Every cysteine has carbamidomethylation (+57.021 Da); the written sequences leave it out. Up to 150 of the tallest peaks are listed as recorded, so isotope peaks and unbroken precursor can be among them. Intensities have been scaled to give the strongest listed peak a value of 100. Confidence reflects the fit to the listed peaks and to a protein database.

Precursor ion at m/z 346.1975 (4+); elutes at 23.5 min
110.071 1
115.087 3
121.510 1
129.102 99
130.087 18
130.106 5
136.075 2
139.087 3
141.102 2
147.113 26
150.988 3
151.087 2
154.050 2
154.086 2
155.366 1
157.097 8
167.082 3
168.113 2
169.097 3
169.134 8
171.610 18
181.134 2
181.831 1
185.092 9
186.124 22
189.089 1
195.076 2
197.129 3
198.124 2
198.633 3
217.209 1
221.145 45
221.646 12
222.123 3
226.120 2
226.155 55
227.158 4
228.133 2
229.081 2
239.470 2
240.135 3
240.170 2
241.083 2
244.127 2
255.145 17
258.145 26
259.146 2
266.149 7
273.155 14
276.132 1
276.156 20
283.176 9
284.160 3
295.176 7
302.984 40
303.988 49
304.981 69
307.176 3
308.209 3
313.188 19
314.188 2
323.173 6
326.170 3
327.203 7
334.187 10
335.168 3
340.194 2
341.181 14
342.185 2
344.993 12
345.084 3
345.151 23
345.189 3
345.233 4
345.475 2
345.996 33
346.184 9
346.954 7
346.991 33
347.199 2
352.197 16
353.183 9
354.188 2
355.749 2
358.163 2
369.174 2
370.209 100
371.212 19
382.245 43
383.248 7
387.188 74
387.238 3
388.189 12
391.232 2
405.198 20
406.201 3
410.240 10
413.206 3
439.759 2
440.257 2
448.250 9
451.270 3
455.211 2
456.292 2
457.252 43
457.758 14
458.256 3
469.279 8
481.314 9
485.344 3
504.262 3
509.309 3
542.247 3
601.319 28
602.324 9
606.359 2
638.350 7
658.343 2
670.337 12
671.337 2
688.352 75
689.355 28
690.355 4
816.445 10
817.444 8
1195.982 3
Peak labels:
129.10  y1-H2O
130.09  y1-NH3
130.11  y1-H2O iso1
147.11  y1
157.10  SP-CO internal
167.08  SP-H2O internal
168.11  b2-H2O
169.10  b2-NH3
169.13  PV-CO internal
185.09  SP internal
186.12  b2
197.13  PV internal
226.16  PK internal
227.16  PK internal iso1
255.15  b3-H2O
258.15  y2-H2O
259.15  y2-H2O iso1
266.15  SPV-H2O internal
273.16  b3
276.16  y2
284.16  SPV internal
295.18  KSP-H2O internal
313.19  KSP internal
326.17  PVE internal
352.20  b4-H2O
353.18  b4-NH3
354.19  b4-NH3 iso1
358.16  VEE internal
370.21  b4
371.21  b4 iso1
387.19  y3-H2O
388.19  y3-H2O iso1
391.23  b8++
405.20  y3
406.20  y3 iso1
410.24  PKSP internal
413.21  SPVE internal
439.76  b9++
440.26  b9++ iso1
448.25  y8-H2O++
451.27  b5-H2O
455.21  PVEE internal
457.25  y8++
457.76  y8++ iso1
458.26  y8++ iso2
469.28  b5
504.26  y4
509.31  PVPKS internal
601.32  y5
602.32  y5 iso1
606.36  PVPKSP internal
638.35  PKSPVE internal
670.34  y6-H2O
671.34  y6-H2O iso1
688.35  y6
689.36  y6 iso1
690.36  y6 iso2
816.45  y7
817.44  y7 iso1
Sequences that fit: {"GKSPVPKSPVEEK": "confident, 99%"}
Cleavages seen: 11 of 12; From protein: Neurofilament medium polypeptide (NEFM, P07197); Order taken from the database: G1-K2

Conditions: The sample was prepared from Homo sapiens. Proteins were subjected to digestion with trypsin. Ion dissociation was performed by HCD.